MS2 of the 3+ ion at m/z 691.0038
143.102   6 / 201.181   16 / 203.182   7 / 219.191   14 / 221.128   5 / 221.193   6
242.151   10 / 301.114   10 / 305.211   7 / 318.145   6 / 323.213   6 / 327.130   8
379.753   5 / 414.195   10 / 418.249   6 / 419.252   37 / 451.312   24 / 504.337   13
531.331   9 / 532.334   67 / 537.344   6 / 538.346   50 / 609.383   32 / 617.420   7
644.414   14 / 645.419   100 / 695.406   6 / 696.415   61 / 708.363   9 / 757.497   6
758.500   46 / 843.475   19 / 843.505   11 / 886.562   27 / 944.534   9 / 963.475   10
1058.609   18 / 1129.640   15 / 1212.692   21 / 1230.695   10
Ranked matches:
  [iTRAQ8plex]-AMSNIEASPEGFNMLR - 60%
  [iTRAQ8plex]-DMEAPPGGVDDMTK[iTRAQ8plex] - 5%
Peak labels for the first candidate: cleaved tag 305.211, b4 708.363, y8 963.475
Probable co-eluting peptide: [iTRAQ8plex]-NLILQGDATFSASK[iTRAQ8plex] [z=3] - y3 609.383, b3 645.419, y4 696.415, b5 886.562, y6 944.534, b7 1058.609, b9 1230.695

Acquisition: The sample originates from Arachis hypogaea. Experimental condition: run type: fraction series; material: shell; extract: high-pH reversed-phase peptide fraction; itraq channels: mixed treatment conditions. Digestion: trypsin. Recorded on TripleTOF 5600.